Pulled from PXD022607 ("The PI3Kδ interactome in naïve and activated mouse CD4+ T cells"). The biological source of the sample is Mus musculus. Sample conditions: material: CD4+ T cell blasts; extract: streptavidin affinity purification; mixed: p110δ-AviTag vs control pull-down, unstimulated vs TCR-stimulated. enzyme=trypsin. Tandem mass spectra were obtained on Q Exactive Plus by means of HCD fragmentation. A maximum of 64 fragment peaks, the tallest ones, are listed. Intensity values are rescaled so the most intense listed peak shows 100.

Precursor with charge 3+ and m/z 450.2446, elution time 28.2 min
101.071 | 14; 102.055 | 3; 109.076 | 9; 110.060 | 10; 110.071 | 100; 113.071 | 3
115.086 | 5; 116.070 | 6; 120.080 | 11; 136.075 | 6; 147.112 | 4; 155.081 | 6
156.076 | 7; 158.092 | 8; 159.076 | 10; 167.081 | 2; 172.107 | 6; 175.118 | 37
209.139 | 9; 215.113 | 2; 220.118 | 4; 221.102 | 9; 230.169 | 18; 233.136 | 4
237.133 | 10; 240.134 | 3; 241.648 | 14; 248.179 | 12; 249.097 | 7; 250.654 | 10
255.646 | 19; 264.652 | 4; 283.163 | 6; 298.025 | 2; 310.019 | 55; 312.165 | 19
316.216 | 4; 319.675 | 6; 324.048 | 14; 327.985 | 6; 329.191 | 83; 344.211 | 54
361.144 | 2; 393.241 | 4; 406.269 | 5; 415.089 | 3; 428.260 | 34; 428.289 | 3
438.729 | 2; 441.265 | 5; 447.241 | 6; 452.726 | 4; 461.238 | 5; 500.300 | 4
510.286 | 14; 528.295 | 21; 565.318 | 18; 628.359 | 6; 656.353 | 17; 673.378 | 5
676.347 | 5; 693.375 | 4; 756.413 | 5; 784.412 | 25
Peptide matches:
1) [TMT6plex]-NPSQQHVPGR (99%)
Formula: C54[13C]4H94N19[15N]O17
Calculated mass: 1347.7210 Da
Precursor mass error: -6.7 ppm
Matched intensity: 66%
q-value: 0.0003
Taxon: Mus musculus
Neutral mass: 1347.712 Da
Fragment annotation: 101.071 is Imm-Q; 110.071 is Imm-H; 155.081 is internal-PG; 158.092 is y1-NH3; 175.118 is y1; 209.139 is internal-HV-CO; 215.113 is y2-NH3; 230.169 is whole tag; 237.133 is internal-HV; 283.163 is y5(2+); 312.165 is y3-NH3; 316.216 is a1; 329.191 is y3; 344.211 is b1; 428.260 is y4; 441.265 is b2; 452.726 is b6-NH3(2+); 461.238 is b6(2+); 500.300 is a3; 510.286 is b3-H2O; 528.295 is b3; 565.318 is y5; 628.359 is a4; 656.353 is b4; 676.347 is y6-NH3; 693.375 is y6; 756.413 is a5; 784.412 is b5